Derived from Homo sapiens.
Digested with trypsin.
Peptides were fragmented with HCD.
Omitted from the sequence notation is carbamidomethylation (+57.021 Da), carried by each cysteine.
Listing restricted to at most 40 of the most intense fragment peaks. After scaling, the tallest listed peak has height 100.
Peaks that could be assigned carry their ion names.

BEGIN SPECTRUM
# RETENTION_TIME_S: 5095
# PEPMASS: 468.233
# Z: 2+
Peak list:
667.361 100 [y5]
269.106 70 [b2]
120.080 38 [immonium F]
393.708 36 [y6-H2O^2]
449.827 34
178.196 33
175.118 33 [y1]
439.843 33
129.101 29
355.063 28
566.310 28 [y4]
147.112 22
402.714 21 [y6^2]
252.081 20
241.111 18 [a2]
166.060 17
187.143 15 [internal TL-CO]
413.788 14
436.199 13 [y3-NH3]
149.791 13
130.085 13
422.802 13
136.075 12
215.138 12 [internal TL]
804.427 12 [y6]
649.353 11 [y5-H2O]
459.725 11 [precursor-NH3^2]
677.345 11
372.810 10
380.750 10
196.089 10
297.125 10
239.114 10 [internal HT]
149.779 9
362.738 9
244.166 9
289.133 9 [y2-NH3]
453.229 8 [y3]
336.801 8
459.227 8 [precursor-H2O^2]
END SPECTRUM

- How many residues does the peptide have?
  Length: 7 residues.

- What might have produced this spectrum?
  MHTLFMR
Posterior probability: 99%
Competing matches: none

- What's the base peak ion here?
  It is y5 at m/z 667.361: the last 5 residues (TLFMR), charge 1+.

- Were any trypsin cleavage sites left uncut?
  It has none.

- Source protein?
  Eosinophil peroxidase (EPX, P11678), residues 387 to 393.

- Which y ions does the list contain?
  y1, y3, y4, y5 and y6.